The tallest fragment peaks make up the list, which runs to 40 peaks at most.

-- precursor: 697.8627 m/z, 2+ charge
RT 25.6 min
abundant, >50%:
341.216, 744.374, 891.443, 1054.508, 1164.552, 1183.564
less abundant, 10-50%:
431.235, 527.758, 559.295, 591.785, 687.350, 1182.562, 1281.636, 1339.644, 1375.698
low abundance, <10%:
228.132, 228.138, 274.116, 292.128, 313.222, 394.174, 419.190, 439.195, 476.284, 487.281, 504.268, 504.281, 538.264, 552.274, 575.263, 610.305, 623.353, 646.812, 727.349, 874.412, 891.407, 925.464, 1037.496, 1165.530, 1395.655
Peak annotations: y7 744.374 | y9 1054.508 | y8 891.443 | b3 341.216 | y5 559.295 | y10 2+ 591.785 | y4 431.235 | y10 1182.562 | y11 1281.636 | y6 687.350 | y9 2+ 527.758 | a4 476.284 | y7-NH3 727.349 | int(VQ) 228.132 | b4 504.281 | int(QY) 292.128 | y8-NH3 874.412 | y10-NH3 1165.530 | int(QYF) 439.195 | a3 313.222 | int(VQYF) 538.264
Sequence: LVQYFGQQGQAR
Chance of being right: 99%
Modified residues: none; Chemical formula: C62H95N19O18; Monoisotopic mass: 1393.7102 Da; Mass error: +0.4 ppm; Intensity explained: 66%; Bond coverage: 8 of 11; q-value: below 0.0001; Protein match: Tetratricopeptide repeat family protein (CCNA_01396, A0A0H3C996); Measured neutral mass: 1393.711 Da

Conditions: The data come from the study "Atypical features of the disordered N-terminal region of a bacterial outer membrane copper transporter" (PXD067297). The sample is from Caulobacter vibrioides NA1000. Recorded for this sample: strain: NA1000; medium: PYE. Peptides were produced with trypsin as the protease. Recorded on timsTOF Pro.